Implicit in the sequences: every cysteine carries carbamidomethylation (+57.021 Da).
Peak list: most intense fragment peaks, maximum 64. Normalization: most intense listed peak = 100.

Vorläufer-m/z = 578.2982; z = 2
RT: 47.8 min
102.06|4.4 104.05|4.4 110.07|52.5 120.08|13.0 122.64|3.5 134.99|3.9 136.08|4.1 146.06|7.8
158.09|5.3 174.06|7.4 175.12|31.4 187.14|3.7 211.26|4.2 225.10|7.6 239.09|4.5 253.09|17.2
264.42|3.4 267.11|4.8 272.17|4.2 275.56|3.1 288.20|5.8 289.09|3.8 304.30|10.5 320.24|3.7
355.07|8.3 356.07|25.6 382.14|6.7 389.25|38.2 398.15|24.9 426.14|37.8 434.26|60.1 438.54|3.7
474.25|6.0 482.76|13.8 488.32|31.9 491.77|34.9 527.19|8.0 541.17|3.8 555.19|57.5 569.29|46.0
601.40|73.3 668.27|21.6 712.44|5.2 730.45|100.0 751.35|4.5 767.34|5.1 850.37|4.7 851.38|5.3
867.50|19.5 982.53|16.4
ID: (+42.01)-MDHELVTLR (0.99)
Modified residues: acetylation on the N-terminus; Molecular formula: C49H82N14O16S; Protein: Zinc finger protein 529 (ZNF529, Q6P280); Location: 34-42; Protein's organism: Homo sapiens; Precursor neutral mass: 1154.582 Da; Residues whose order the peaks leave open: none
Annotation: 730.45 y6; 601.40 y5; 434.26 y7^2; 555.19 b4; 110.07 immonium H; 569.29 precursor-18^2; 389.25 y3; 426.14 b3; 491.77 y8^2; 488.32 y4; 175.12 y1; 398.15 a3; 668.27 b5; 867.50 y7; 253.09 internal-DH; 982.53 y8; 482.76 y8-18^2; 527.19 a4; 146.06 a1; 225.10 internal-DH-28; 174.06 b1; 382.14 internal-DHE; 288.20 y2; 158.09 y1-17; 712.44 y6-18; 767.34 b6; 267.11 internal-HE; 850.37 b7-18; 104.05 immonium M; 102.06 immonium E; 289.09 b2

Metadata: In terms of species, the sample is from Homo sapiens. U2OS cells expressing lysine-deficient tagged SUMO; SUMO conjugates purified, digested, SUMO-modified peptides enriched and analysed unfractionated and in fractions by nanoLC-MS/MS on a Q Exactive HF. The sample: strain: U2OS; material: cells; method: Q Exactive HF; fraction: F2. Ions fragmented via HCD.